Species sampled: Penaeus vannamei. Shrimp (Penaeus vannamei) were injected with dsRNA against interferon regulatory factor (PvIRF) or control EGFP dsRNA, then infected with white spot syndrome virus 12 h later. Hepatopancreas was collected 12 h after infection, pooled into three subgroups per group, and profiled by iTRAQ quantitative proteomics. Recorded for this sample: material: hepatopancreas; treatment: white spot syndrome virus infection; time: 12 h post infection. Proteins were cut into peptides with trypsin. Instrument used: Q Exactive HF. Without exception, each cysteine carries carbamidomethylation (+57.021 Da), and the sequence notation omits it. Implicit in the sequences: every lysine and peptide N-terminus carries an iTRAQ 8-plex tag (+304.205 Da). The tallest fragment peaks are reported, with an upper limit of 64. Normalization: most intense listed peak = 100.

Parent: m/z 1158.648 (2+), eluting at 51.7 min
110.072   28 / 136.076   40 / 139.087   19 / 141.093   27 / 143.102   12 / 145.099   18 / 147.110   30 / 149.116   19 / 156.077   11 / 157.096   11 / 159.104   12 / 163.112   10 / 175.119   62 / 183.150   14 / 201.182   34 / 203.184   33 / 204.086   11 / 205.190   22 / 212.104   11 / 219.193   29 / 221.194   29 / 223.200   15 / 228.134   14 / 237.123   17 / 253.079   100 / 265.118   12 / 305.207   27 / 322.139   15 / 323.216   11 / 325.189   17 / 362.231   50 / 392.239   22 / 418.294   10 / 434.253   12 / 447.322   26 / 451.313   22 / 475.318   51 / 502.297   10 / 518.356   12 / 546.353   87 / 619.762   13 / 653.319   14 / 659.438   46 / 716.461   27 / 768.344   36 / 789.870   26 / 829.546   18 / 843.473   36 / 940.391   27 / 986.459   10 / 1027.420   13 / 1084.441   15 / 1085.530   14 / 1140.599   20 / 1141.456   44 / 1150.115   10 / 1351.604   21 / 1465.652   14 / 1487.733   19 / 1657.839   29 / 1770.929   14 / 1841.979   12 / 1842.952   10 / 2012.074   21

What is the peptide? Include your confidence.
GLAIGLGTEIEDQNVIVDR
Probability correct: 90%

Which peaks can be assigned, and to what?
175.119 = y1 | 502.297 = y4 | 843.473 = y7 | 1487.733 = y13 | 1657.839 = y15 | 1770.929 = y16 | 1841.979 = y17 | 362.231 = b1 | 475.318 = b2 | 546.353 = b3 | 659.438 = b4 | 716.461 = b5 | 829.546 = b6 | 447.322 = a2 | 518.356 = a3 | 1150.115 = precursor-NH3++ | 228.134 = int. GLG

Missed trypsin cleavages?
The peptide contains none.